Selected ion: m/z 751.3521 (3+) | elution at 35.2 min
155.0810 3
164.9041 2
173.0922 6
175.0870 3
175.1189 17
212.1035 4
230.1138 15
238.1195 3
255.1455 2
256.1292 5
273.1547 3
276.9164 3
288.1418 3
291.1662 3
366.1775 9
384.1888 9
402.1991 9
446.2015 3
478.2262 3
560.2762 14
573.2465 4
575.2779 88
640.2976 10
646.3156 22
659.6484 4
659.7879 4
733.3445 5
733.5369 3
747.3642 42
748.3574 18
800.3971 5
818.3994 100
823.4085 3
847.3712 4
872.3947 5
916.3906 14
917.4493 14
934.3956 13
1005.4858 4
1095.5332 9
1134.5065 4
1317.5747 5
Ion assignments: 175.1189 [y1+ +R], 478.2262 [y4+ +STD], 575.2779 [y5+ +P], 288.1418 [y5++], 646.3156 [y6+ +A], 747.3642 [y7+ +T], 818.3994 [y8+ +A], 173.0922 [b2+ +AT], 402.1991 [b4+ +TQ], 733.3445 [b7+ +PAY], 1134.5065 [b11+], 800.3971 [y8-H2O+], 155.0810 [b2-H2O+], 256.1292 [b3-H2O+], 384.1888 [b4-H2O+], 1317.5747 [b13-H2O+], 212.1035 [int TQ-H2O], 230.1138 [int TQ], 446.2015 [int PAYN]
Call: ATTQPAYNSAENSVATAPSTDR [highly likely]
Mods: none; Molecular formula: C92H146N28O38; Precursor error: -0.4 ppm; Neutral mass: 2251.034 Da; Residues whose order the peaks leave open: A1-T2, T3-Q4, P5-Y7, N8-E11, N12-V14, S19-D21

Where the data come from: Digestion protease: trypsin. The instrument in this experiment was Q Exactive; ions were fragmented by HCD.